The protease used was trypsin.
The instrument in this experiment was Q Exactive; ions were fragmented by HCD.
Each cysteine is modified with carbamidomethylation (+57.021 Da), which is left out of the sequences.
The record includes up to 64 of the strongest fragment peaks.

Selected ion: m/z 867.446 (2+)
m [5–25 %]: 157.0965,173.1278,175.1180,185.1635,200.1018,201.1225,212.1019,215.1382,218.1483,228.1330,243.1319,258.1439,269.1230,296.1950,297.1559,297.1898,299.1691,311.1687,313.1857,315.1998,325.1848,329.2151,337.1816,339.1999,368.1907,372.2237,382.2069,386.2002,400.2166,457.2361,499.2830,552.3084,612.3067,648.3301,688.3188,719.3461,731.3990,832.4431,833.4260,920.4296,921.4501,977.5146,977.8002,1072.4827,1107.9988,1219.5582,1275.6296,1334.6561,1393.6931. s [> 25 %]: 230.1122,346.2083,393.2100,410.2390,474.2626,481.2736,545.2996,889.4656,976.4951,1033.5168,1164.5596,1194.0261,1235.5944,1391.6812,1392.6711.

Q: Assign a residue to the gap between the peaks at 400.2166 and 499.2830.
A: The gap amounts to 99.0664; the matching residue is valine (V) at residue mass 99.0684.

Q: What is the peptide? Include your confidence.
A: AASIGVAMGSGTSVAQGAAK
Certainty: near certain, 99%

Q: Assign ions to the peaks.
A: 157.10 (int GV), 200.10 (int AQ), 201.12 (y2-NH3+), 212.10 (b3-H2O+), 218.15 (y2+), 228.13 (int GVA), 230.11 (b3+), 258.14 (int SIG), 299.17 (int VAQ), 325.18 (b4-H2O+), 346.21 (y4+), 372.22 (a5+), 382.21 (b5-H2O+), 386.20 (int SVAQ), 400.22 (b5+), 457.24 (y5-NH3+), 474.26 (y5+), 481.27 (b6-H2O+), 499.28 (b6+), 545.30 (y6+), 552.31 (b7-H2O+), 731.40 (y8+), 832.44 (y9+), 889.47 (y10+), 976.50 (y11+), 1033.52 (y12+), 1164.56 (y13+), 1235.59 (y14+), 1334.66 (y15+), 1391.68 (y16+)